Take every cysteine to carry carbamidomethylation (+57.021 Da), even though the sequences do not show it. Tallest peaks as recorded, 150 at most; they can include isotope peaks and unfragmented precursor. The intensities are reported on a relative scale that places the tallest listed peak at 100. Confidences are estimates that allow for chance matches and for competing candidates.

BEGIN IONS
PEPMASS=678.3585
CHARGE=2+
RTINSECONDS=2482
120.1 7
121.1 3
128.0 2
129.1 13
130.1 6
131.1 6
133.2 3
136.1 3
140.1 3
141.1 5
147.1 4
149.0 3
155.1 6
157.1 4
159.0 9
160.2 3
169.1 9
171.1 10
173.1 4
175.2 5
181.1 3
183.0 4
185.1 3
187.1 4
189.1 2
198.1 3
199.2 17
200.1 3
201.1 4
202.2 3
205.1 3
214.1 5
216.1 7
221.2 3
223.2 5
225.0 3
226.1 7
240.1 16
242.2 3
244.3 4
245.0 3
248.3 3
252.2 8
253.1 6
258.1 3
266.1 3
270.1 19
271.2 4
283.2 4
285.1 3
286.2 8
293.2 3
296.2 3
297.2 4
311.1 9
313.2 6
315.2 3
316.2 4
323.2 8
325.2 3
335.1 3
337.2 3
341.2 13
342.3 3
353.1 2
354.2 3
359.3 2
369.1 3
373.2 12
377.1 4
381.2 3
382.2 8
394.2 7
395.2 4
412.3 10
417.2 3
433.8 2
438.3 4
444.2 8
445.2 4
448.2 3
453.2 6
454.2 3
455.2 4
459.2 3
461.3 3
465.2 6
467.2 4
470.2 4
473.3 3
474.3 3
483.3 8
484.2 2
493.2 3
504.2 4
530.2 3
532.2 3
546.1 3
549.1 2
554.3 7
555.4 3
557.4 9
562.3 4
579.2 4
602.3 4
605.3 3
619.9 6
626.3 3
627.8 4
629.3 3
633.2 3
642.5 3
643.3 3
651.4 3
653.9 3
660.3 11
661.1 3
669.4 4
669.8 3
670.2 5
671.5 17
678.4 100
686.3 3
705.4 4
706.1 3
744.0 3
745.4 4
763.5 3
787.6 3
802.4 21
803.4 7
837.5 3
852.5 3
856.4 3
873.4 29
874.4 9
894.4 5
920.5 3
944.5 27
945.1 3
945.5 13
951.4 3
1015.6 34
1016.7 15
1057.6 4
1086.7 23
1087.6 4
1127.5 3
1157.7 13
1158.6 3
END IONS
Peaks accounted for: 171.1 a(2) or y(1)-18; 181.1 b(2)-18; 189.1 y(1); 199.2 b(2); 242.2 a(3); 252.2 b(3)-18; 270.1 b(3); 286.2 y(2); 313.2 a(4); 323.2 b(4)-18; 341.2 b(4); 373.2 y(3); 394.2 b(5)-18; 412.3 b(5); 444.2 y(4); 465.2 b(6)-18; 483.3 b(6); 484.2 b(6) M+1; 554.3 b(7); 555.4 b(7) M+1; 557.4 y(5); 669.4 precursor-18^2; 671.5 y(6); 802.4 y(7); 803.4 y(7) M+1; 856.4 y(8)-17; 873.4 y(8); 874.4 y(8) M+1; 944.5 y(9); 1015.6 y(10); 1016.7 y(10) M+1; 1086.7 y(11); 1087.6 y(11) M+1; 1157.7 y(12); 1158.6 y(12) M+1
Sequence: TPAAAAAMNLASPR(+14.02)
Assignment confidence: 65%

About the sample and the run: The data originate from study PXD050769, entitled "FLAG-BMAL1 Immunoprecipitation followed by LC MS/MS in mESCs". Biological source: Mus musculus. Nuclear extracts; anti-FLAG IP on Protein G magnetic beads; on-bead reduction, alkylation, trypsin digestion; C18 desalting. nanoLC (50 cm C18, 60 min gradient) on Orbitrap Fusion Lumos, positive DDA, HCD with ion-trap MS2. Sample details: strain: embryonic stem cells; material: nuclear extract; genotype: FLAG-BMAL1 expressing; treatment: anti-FLAG immunoprecipitation; extract: anti-FLAG pull-down, on-bead tryptic digest. Proteolysis was carried out with trypsin. Fragment ions were generated by HCD. Low-resolution MS/MS; allow 0.5 m/z on fragment masses.